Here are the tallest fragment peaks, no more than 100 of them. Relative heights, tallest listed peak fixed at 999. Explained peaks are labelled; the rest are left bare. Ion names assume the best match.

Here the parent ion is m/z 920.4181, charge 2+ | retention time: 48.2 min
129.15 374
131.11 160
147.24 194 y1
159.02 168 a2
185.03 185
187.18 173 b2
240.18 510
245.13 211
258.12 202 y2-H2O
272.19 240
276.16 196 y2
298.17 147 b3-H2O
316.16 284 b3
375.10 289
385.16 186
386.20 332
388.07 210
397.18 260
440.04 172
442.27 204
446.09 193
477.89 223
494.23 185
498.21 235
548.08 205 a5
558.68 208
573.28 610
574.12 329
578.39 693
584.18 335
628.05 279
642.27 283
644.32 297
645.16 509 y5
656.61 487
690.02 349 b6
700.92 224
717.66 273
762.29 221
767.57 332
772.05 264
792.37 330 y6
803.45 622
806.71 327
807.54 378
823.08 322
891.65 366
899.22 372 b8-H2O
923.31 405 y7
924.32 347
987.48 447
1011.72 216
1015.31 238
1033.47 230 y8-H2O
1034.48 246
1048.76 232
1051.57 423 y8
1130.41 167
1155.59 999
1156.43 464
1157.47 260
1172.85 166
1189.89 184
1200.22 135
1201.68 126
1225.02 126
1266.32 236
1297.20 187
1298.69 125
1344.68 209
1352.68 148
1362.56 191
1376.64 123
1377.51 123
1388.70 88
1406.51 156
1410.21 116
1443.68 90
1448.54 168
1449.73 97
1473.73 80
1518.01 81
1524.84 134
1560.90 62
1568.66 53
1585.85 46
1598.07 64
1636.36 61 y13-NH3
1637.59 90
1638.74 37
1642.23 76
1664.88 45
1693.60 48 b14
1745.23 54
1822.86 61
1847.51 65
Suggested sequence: VSEMENVQMM[Oxidation]LQQEK (confidence 0.95)
Mods: oxidation on M10; Calculated mass: 1838.8213 Da; Precursor mass error: +0.2 ppm; Matched intensity: 19%; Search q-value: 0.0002

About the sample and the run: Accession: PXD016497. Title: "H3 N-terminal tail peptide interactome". Species: Xenopus laevis. Sample details: material: egg extract; extract: biotinylated H3.3 N-terminal tail peptide pull-down, streptavidin beads. Enzyme: trypsin. Instrument = Orbitrap Fusion; fragmentation = HCD. Fragment tolerance: 0.5 m/z.